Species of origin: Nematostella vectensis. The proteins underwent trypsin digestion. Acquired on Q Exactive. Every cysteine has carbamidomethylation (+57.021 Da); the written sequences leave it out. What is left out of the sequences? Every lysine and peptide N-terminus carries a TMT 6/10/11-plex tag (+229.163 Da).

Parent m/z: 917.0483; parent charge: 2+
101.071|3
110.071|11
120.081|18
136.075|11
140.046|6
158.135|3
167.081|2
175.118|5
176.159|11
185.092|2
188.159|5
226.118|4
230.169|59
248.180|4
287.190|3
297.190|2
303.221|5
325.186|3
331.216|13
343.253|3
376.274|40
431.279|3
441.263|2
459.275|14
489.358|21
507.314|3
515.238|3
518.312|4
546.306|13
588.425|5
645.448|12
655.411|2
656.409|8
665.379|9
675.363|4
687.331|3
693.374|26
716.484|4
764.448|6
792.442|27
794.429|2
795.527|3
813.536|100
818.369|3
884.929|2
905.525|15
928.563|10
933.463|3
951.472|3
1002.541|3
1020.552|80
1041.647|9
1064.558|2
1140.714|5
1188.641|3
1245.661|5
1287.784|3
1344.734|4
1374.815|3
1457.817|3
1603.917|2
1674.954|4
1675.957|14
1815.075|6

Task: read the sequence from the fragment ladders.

The precursor's neutral mass is 1832.082 Da, given m/z 917.0483 and charge 2+.

Start at 19.018 (water plus a proton) and follow the y series from the C-terminus:
y1 376.274: +357.256 = K(+229.16)
y2 489.358: +113.084 = L/I
y3 588.425: +99.067 = V
y4 645.448: +57.023 = G
y5 716.484: +71.036 = A
y6 813.536: +97.052 = P
y7 928.563: +115.027 = D
y8 1041.647: +113.084 = L/I
y9 1140.714: +99.067 = V
y10 1287.784: +147.070 = F
y11 1374.815: +87.031 = S
What remains between the final y ion and the whole peptide (MH+)? 458.27 = a gap (could be Q + T, after taking off the terminal +229.16, in either order)

Stepping through the b ions from the N-terminus, beginning from a proton (1.007):
b1 331.216: +330.209 = T with the terminal +229.16
b2 459.275: +128.059 = Q
b3 546.306: +87.031 = S
b4 693.374: +147.068 = F
b5 792.442: +99.068 = V
b6 905.525: +113.083 = L/I
b7 1020.552: +115.027 = D
b9 1188.641: +168.089 = a gap (could be A + P, in either order)
b10 1245.661: +57.020 = G
b11 1344.734: +99.073 = V
b12 1457.817: +113.083 = L/I
Beyond the last b ion, up to the whole peptide (MH+, less water): 357.26 = K(+229.16)

The matching sequence is TQSFVLDPAGVLK, which has a calculated mass of 1832.081 Da. The ladders do not distinguish L from I.

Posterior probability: 0.99
Peak identities: 376.27 (y1); 489.36 (y2); 588.43 (y3); 645.45 (y4); 716.48 (y5); 813.54 (y6); 928.56 (y7); 1041.65 (y8); 1140.71 (y9); 1287.78 (y10); 1374.82 (y11); 331.22 (b1); 459.28 (b2); 546.31 (b3); 693.37 (b4); 792.44 (b5); 905.53 (b6); 1020.55 (b7); 1188.64 (b9); 1245.66 (b10); 1344.73 (b11); 1457.82 (b12); 441.26 (b2-H2O); 675.36 (b4-H2O); 1002.54 (b7-H2O); 303.22 (a1); 431.28 (a2); 518.31 (a3); 665.38 (a4); 764.45 (a5); 226.12 (int. PAG); 325.19 (int. PAGV); 101.07 (imm. Q); 120.08 (imm. F); 230.17 (whole tag)